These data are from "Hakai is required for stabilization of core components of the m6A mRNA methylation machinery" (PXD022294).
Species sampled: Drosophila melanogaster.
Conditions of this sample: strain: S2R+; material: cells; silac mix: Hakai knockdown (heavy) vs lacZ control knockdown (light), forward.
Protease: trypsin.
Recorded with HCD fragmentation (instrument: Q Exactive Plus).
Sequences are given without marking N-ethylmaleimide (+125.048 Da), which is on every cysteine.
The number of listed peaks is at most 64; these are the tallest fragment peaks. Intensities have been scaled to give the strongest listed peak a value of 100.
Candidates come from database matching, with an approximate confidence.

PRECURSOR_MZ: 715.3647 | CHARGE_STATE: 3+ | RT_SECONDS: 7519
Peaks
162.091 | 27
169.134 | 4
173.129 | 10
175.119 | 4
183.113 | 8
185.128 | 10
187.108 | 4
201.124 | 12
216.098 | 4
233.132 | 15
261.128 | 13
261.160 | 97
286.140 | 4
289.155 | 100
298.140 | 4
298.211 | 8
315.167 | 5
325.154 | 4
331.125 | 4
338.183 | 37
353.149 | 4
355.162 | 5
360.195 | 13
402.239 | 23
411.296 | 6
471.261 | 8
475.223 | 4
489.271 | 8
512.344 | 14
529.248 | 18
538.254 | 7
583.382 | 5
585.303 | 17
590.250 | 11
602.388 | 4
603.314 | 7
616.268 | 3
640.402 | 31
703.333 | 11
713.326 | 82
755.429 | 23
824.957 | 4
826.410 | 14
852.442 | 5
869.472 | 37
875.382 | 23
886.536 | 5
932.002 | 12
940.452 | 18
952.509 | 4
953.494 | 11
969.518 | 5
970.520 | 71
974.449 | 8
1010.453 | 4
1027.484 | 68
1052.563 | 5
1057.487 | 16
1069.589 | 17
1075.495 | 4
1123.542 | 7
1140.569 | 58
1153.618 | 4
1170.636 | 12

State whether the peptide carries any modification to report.
Yes, the peptide has oxidation on M1 and a heavy SILAC label on R20.

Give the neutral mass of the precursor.
2143.072 Da, which is the difference m/z − 1.00728 multiplied by 3.

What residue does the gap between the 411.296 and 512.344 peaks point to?
The residue mass of threonine (T) is 101.048, which matches the gap of 101.048.

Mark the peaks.
185.128 -> y1, 298.211 -> y2, 411.296 -> y3, 512.344 -> y4, 583.382 -> y5, 640.402 -> y6, 755.429 -> y7, 869.472 -> y8, 970.520 -> y9, 1069.589 -> y10, 1170.636 -> y11, 261.128 -> b2, 360.195 -> b3, 475.223 -> b4, 590.250 -> b5, 703.333 -> b6, 875.382 -> b8, 974.449 -> b9, 1075.495 -> b10, 852.442 -> y8-NH3, 952.509 -> y9-H2O, 953.494 -> y9-NH3, 1052.563 -> y10-NH3, 1153.618 -> y11-NH3, 1057.487 -> b10-H2O, 233.132 -> a2, 286.140 -> internal-DIG, 315.167 -> internal-VTN, 331.125 -> internal-TND

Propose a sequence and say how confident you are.
- M(+15.99)LVDDIGDVTVTNDGATILR(+10.01) (confidence 0.99)